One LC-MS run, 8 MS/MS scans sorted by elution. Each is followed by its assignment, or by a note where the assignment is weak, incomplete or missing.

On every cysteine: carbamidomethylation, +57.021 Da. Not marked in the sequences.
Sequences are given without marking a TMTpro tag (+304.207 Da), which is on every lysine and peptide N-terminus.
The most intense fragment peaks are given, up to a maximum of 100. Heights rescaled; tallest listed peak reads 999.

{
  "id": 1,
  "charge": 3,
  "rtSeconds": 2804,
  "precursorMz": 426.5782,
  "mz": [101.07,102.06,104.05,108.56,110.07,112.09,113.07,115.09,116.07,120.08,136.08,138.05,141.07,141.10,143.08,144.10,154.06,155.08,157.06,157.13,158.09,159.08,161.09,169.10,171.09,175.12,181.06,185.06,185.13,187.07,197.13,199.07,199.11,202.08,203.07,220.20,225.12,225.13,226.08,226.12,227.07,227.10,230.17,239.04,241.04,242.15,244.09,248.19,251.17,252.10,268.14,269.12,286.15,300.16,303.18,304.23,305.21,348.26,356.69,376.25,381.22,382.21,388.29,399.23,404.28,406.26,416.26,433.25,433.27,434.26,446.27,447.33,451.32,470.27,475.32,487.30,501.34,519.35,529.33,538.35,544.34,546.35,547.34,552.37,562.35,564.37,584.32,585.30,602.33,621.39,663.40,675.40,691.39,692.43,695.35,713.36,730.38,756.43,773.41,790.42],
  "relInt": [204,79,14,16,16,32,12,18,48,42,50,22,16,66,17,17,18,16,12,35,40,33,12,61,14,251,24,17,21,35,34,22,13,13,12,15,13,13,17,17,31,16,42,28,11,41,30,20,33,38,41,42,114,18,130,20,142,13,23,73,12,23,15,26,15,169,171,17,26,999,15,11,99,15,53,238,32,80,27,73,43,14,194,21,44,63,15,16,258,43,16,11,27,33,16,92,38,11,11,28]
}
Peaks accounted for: 101.07 [imm(Q)], 102.06 [imm(E)], 112.09 [imm(R-NH3)], 157.13 [int AL-CO], 158.09 [y1-NH3], 159.08 [int DA-CO], 175.12 [y1], 185.13 [int AL], 187.07 [int DA], 242.15 [int IQ], 244.09 [int QD], 286.15 [y2-NH3], 300.16 [int DAL], 303.18 [y2], 305.21 [cleaved tag], 356.69 [y6-H2O²⁺], 399.23 [y3-NH3], 406.26 [a1], 416.26 [y3], 434.26 [b1], 470.27 [y4-NH3], 487.30 [y4], 519.35 [a2], 529.33 [b2-H2O], 547.34 [b2], 584.32 [y5-H2O], 585.30 [y5-NH3], 602.33 [y5], 675.40 [b3], 713.36 [y6-NH3], 730.38 [y6], 773.41 [b4-NH3], 790.42 [b4]
Interpretation: EIQDALQR picked at isotope +1
Posterior probability: 99%

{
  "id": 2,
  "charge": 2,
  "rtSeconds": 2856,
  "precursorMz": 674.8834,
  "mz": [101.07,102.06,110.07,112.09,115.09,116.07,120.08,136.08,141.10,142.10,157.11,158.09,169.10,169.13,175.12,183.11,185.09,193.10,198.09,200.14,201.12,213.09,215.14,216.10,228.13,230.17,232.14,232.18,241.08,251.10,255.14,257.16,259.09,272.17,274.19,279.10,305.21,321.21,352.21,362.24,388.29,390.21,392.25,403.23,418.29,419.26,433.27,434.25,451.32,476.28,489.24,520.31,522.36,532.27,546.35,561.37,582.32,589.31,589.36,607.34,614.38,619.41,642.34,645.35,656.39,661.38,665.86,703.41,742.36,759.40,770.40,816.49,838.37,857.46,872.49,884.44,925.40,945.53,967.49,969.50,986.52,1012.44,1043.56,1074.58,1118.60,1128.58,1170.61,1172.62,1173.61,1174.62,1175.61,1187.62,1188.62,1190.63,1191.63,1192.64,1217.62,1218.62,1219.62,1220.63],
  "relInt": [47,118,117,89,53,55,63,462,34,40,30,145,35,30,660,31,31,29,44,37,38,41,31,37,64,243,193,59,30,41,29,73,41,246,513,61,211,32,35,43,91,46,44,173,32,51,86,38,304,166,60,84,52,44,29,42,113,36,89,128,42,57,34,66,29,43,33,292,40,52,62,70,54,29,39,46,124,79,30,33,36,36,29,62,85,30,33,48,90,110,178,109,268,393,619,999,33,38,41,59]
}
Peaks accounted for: 102.06 [imm(E)], 112.09 [imm(R-NH3)], 157.11 [y1-H2O], 158.09 [y1-NH3], 175.12 [y1], 257.16 [y2-NH3], 274.19 [y2], 305.21 [cleaved tag], 362.24 [b1], 403.23 [y3], 476.28 [b2], 532.27 [y4], 561.37 [a3], 589.36 [b3], 645.35 [y5], 665.86 [parent-NH3²⁺], 703.41 [b4], 742.36 [y6-NH3], 759.40 [y6], 816.49 [b5], 872.49 [y7], 945.53 [b6], 969.50 [y8-NH3], 986.52 [y8], 1074.58 [b7]
Interpretation: GNINIEEVR picked at isotope +1
Posterior probability: 99%

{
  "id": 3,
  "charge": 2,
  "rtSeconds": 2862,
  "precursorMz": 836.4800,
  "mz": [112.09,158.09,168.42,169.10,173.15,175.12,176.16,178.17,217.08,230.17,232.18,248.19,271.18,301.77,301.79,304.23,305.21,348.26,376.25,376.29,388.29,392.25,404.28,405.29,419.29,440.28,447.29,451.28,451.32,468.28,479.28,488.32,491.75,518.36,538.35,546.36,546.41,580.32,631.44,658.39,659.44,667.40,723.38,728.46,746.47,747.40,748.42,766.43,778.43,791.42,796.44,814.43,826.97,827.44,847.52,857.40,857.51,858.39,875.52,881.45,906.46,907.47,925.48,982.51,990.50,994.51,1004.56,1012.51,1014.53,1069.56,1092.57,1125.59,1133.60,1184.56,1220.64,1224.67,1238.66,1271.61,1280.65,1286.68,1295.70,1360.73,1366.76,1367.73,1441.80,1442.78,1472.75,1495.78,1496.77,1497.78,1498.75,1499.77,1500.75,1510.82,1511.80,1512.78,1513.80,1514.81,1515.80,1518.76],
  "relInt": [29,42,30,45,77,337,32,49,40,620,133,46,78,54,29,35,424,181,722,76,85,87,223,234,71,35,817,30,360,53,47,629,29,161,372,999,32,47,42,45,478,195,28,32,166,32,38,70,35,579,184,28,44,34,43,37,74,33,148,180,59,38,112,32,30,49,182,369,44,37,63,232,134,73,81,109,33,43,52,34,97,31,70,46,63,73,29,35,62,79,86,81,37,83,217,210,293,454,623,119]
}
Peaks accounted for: 217.08 [int SE], 305.21 [cleaved tag], 348.26 [a1], 376.25 [b1], 419.29 [a2], 447.29 [b2], 451.32 [y1], 518.36 [a3], 538.35 [y2], 546.36 [b3], 631.44 [a4], 659.44 [b4], 667.40 [y3], 728.46 [b5-H2O], 746.47 [b5], 778.43 [y4-H2O], 796.44 [y4], 826.97 [parent-H2O²⁺], 847.52 [a6], 857.51 [b6-H2O], 875.52 [b6], 907.47 [y5-H2O], 925.48 [y5], 1004.56 [b7], 1012.51 [y6], 1125.59 [y7], 1133.60 [b8], 1220.64 [b9], 1224.67 [y8], 1295.70 [y9]
Interpretation: AAVISEEESK picked at isotope +1
Posterior probability: 99%

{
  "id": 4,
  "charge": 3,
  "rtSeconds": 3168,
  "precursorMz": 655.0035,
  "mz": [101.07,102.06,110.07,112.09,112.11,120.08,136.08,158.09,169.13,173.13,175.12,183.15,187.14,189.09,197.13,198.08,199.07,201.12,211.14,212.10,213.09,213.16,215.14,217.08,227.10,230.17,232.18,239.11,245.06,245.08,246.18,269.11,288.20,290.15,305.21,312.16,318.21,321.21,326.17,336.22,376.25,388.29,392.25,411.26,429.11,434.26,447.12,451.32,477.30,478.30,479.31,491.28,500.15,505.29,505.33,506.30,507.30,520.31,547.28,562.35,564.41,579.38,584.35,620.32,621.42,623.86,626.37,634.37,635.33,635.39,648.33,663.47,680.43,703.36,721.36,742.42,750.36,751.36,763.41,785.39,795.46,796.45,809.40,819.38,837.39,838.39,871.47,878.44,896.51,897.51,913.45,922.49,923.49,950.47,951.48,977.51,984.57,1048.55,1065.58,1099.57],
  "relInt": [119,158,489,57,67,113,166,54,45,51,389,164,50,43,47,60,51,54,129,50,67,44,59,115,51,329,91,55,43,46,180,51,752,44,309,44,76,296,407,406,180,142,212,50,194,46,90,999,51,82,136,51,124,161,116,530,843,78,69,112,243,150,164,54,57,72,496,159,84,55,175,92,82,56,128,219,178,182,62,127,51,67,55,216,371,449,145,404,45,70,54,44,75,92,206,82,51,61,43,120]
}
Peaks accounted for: 101.07 [imm(Q)], 102.06 [imm(E)], 110.07 [imm(H)], 112.09 [imm(R-NH3)], 158.09 [y1-NH3], 175.12 [y1], 288.20 [y2], 305.21 [cleaved tag], 392.25 [b1], 505.33 [b2], 547.28 [y5], 634.37 [b3], 648.33 [y6], 763.41 [b4], 785.39 [y7], 878.44 [b5], 913.45 [y8], 977.51 [b6], 1048.55 [b7]
Interpretation: SIEEDVAQHTSGDLR picked at isotope +2
Posterior probability: 99%

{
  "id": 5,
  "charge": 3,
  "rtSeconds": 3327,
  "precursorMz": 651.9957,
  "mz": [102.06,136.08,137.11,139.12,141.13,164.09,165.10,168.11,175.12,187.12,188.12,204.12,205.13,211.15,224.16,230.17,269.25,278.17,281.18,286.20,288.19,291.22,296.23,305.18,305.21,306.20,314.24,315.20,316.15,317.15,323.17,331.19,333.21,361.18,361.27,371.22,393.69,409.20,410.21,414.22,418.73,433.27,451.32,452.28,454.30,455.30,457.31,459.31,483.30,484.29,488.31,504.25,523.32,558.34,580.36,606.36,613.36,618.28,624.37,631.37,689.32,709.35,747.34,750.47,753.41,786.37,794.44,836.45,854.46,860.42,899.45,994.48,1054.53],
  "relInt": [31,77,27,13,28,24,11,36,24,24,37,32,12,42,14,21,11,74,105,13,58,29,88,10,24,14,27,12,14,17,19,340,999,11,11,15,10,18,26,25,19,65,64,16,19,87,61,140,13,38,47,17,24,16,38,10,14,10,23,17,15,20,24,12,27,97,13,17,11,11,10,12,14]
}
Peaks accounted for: 102.06 [imm(E)], 175.12 [y1], 305.21 [cleaved tag], 361.18 [y3], 393.69 [y7²⁺], 452.28 [b1], 523.32 [b2], 606.36 [b3-H2O], 618.28 [y5], 624.37 [b3], 689.32 [y6], 753.41 [b4], 786.37 [y7], 836.45 [b5-H2O], 854.46 [b5], 899.45 [y8], 1054.53 [b7]
Interpretation: FATETAELPAQEGER picked at isotope +1
Posterior probability: 90%

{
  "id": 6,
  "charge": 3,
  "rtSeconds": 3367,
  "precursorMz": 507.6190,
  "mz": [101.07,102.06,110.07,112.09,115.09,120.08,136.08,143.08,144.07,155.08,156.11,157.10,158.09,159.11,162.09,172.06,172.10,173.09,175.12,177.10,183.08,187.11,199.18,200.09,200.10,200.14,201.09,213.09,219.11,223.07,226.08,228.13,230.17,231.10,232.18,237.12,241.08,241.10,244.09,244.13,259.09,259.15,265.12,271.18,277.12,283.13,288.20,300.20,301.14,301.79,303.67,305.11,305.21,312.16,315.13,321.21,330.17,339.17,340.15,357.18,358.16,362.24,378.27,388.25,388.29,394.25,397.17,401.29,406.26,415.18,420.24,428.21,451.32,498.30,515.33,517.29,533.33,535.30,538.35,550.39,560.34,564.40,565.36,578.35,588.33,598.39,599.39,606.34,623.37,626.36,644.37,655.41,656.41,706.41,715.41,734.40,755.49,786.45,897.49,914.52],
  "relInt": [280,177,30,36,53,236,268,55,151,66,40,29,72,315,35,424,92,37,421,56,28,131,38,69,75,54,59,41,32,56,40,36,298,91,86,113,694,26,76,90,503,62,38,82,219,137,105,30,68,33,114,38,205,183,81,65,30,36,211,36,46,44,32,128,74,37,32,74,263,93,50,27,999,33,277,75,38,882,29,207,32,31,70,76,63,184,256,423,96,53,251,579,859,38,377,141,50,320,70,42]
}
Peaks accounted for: 101.07 [imm(Q)], 102.06 [imm(E)], 112.09 [imm(R-NH3)], 158.09 [y1-NH3], 175.12 [y1], 271.18 [y2-NH3], 288.20 [y2], 305.21 [cleaved tag], 315.13 [int AEN], 339.17 [int ENL-H2O], 357.18 [int ENL], 378.27 [a1], 401.29 [y3], 406.26 [b1], 428.21 [int AENL], 498.30 [y4-NH3], 515.33 [y4], 517.29 [b2-H2O], 535.30 [b2], 578.35 [a3], 588.33 [b3-H2O], 606.34 [b3], 626.36 [y5-H2O], 644.37 [y5], 706.41 [a4], 715.41 [y6], 734.40 [b4], 786.45 [y7]
Interpretation: TEAQAAENLIR picked at isotope +1
Posterior probability: 99%

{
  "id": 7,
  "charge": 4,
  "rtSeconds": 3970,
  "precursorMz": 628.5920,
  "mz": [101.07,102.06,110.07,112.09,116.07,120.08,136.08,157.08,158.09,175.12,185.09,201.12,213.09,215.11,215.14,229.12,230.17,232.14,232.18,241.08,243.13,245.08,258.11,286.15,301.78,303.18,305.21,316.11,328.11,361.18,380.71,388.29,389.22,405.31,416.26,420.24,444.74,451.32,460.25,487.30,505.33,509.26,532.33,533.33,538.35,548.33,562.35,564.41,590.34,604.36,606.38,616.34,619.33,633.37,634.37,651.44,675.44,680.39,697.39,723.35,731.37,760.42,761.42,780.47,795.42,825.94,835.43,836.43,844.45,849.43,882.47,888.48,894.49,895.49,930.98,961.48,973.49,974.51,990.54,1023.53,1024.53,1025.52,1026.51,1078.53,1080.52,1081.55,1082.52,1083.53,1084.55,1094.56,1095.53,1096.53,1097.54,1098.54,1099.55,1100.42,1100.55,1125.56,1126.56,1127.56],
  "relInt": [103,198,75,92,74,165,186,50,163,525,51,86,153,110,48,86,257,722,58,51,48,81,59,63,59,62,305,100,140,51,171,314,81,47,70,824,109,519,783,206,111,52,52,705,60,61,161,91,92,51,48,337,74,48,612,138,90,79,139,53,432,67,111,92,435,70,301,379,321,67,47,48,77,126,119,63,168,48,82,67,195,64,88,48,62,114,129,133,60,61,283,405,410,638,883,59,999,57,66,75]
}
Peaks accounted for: 101.07 [imm(Q)], 102.06 [imm(E)], 112.09 [imm(R-NH3)], 158.09 [y1-NH3], 175.12 [y1], 286.15 [y2-NH3], 303.18 [y2], 305.21 [cleaved tag], 328.11 [int PDD], 416.26 [y3], 420.24 [b1], 505.33 [a2], 533.33 [b2], 606.38 [a3], 634.37 [b3], 697.39 [b7²⁺], 760.42 [int PDDK], 761.42 [b8²⁺], 825.94 [b9²⁺], 888.48 [int PDDKQ], 930.98 [b11-H2O²⁺], 961.48 [b6], 1099.55 [y9-H2O], 1100.55 [y9-H2O 13C]
Interpretation: DITPDDKQELDESLQR picked at isotope +1
Posterior probability: 90%

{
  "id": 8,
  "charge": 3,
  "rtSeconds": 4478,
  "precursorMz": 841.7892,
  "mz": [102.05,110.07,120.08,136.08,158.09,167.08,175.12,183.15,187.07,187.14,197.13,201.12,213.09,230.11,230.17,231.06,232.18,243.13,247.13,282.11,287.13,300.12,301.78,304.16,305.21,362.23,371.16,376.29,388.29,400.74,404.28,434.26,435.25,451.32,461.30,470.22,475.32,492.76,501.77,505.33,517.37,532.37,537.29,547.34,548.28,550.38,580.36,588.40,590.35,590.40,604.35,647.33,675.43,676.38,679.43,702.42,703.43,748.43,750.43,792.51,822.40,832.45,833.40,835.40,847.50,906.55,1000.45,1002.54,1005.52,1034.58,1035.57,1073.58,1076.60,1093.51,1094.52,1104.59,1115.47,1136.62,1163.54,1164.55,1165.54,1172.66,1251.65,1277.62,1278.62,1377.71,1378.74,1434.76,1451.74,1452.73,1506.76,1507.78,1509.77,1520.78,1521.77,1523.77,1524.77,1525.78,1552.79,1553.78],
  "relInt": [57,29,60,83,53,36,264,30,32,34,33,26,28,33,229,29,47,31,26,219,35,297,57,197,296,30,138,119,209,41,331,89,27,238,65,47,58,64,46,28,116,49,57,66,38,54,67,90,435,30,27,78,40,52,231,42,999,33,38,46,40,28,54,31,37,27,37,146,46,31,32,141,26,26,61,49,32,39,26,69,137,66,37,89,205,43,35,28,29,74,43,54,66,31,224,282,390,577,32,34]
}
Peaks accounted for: 102.05 [imm(E)], 247.13 [y2], 282.11 [int PSD-H2O], 300.12 [int PSD], 305.21 [cleaved tag], 362.23 [b1], 371.16 [int PSDA], 470.22 [int PSDAV], 475.32 [b2], 590.35 [b3], 675.43 [a4], 679.43 [y3], 703.43 [b4], 792.51 [y4], 906.55 [y5], 1002.54 [b7], 1073.58 [b8], 1136.62 [y7], 1172.66 [b9], 1251.65 [y8]
Interpretation: GIDLPSDAVVDDN[Deamidated]NIKVE picked at isotope +1
Posterior probability: 75%
Alternatives: GIDLPSDAVVDDNN[Deamidated]IKVE picked at isotope +1 (confidence 15%)

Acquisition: Sampled organism(s): Arabidopsis thaliana. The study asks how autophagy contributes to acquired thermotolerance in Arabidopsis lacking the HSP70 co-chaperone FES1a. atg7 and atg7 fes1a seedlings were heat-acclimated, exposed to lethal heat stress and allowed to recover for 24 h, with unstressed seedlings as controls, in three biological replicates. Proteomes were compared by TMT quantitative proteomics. The sample: material: seedlings; medium: MS solid medium. Enzyme used for proteolysis: trypsin. Acquired on Q Exactive HF with HCD.